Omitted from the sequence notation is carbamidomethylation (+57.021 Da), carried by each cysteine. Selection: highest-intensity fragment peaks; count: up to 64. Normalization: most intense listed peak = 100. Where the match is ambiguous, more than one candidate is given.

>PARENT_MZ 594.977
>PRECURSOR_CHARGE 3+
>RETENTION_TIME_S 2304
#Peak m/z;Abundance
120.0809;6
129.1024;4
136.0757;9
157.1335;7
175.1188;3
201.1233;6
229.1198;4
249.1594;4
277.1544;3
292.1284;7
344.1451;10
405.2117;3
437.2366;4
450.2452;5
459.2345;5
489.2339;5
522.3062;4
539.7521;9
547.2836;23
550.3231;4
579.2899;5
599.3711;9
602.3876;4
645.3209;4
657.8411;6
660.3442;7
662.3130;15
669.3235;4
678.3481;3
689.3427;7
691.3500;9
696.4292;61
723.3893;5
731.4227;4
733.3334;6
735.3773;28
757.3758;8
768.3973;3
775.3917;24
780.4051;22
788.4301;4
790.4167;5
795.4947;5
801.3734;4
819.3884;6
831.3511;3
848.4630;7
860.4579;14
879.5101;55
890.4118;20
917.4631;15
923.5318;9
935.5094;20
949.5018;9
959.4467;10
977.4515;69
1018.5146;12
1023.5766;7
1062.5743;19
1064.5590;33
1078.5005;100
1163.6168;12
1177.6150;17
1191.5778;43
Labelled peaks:
- 602.3876: y5
- 731.4227: y6
- 935.5094: y8
- 1064.5590: y9
- 1163.6168: y10
- 229.1198: b2
- 344.1451: b3
- 129.1024: y1-H2O
- 201.1233: a2
- 120.0809: imm. F
- 136.0757: imm. Y
Proposed peptide: LDDLYVEGFEIKDVK [90%]
Chemical formula: C82H127N17O27
Monoisotopic mass: 1781.9087 Da
Residues the ladder does not order: L1-D2, L4-Y5, G8-F9, I11-K15

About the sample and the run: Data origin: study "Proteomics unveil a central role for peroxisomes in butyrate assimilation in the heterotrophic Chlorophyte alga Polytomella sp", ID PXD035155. Species of origin: Polytomella sp. SAG 198.80. The sample: strain: SAG 198.80; material: cells; medium: HBP medium with butyrate (1 gC/L); time: exponential growth phase. Proteins were subjected to digestion with trypsin. Which instrument? Q Exactive HF.